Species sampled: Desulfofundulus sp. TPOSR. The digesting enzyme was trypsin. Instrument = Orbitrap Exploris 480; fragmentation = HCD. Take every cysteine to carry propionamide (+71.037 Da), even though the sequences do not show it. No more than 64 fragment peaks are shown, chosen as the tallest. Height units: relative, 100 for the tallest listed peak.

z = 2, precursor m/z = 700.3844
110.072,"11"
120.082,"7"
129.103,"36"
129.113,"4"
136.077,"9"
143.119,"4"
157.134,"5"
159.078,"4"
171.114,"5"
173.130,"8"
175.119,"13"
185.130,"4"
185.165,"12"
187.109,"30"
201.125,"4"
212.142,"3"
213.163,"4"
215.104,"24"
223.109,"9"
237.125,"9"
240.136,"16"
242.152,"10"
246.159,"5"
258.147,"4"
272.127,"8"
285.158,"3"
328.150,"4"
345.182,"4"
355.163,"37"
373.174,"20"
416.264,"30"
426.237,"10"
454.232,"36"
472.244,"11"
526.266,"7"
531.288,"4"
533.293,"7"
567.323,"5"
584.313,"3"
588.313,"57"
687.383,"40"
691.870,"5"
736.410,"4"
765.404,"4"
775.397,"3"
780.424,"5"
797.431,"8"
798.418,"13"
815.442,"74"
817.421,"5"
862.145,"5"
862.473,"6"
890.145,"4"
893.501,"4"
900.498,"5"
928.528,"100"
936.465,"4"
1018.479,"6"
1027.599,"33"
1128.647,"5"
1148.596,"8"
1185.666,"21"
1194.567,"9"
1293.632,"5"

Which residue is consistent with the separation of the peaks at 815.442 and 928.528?
The observed gap, 113.086, agrees with the residue mass of leucine or isoleucine (L/I), 113.084.

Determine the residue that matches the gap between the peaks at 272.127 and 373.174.
Subtraction gives 101.047, which matches the residue mass of threonine (T) (101.048).

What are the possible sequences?
1. DVGTVIQVGDGIAR 0.99

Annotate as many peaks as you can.
129.113 → immonium R
143.119 → int GI-CO
157.134 → int IA-CO
159.078 → int GT
171.114 → int GI
173.130 → int TV-CO
175.119 → y1
185.130 → int IA
185.165 → int VI-CO
187.109 → a2
201.125 → int TV
213.163 → int VI
215.104 → b2
240.136 → int VGT-H2O
242.152 → int IQ
246.159 → y2
258.147 → int VGT
272.127 → b3
285.158 → int QVG
345.182 → a4
355.163 → b4-H2O
373.174 → b4
416.264 → y4
454.232 → b5-H2O
472.244 → b5
531.288 → y5
567.323 → b6-H2O
588.313 → y6
687.383 → y7
691.870 → p-NH3++
797.431 → y8-H2O
798.418 → y8-NH3
815.442 → y8
928.528 → y9
1027.599 → y10
1128.647 → y11
1185.666 → y12

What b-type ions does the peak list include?
b2, b3, b4 and b5.

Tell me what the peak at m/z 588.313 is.
m/z 588.313 is labelled y6, which refers to the last 6 residues (GDGIAR), charge 1+.